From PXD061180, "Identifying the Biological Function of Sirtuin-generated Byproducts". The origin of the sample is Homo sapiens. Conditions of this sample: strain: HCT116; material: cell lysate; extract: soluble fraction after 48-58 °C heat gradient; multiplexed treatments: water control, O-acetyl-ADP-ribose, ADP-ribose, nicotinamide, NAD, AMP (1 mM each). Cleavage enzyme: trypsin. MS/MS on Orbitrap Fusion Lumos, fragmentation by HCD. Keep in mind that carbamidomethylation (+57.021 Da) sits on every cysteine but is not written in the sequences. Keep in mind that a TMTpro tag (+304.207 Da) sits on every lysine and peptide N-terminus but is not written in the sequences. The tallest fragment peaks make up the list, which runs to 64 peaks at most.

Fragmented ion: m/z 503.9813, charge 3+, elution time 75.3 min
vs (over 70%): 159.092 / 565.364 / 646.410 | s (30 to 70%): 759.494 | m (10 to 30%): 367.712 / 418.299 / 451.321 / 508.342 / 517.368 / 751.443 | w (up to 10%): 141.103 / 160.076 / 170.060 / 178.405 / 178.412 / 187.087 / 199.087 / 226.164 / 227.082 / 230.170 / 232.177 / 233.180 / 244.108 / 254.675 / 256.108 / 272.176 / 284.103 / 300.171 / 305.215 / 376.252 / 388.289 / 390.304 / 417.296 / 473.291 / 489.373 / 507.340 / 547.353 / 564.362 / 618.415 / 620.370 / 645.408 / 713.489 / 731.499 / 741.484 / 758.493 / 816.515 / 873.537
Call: LVELWGGK
Assignment confidence: 0.99
Elemental formula: C59[13C]14H118N12[15N]4O17; Precursor error: +0.6 ppm; Cleavages seen: 7 of 7; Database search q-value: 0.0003; Protein: Exportin-T (XPOT, O43592); Location: 852-859; Precursor neutral mass: 1508.922 Da
Peak identities:
b3 646.410
Imm-W 159.092
y3 565.364
b4 759.494
y2 508.342
b2 517.368
b1 418.299
y4-NH3 2+ 367.712
y1 451.321
y4 751.443
a4 731.499
a3 618.415
cleaved tag 305.215
a1 390.304
y2 2+ 254.675
y1 2+ 226.164
b4-H2O 741.484
a2 489.373
int(LW-CO) 272.176
y3-H2O 547.353
int(WG) 244.108
int(LW) 300.171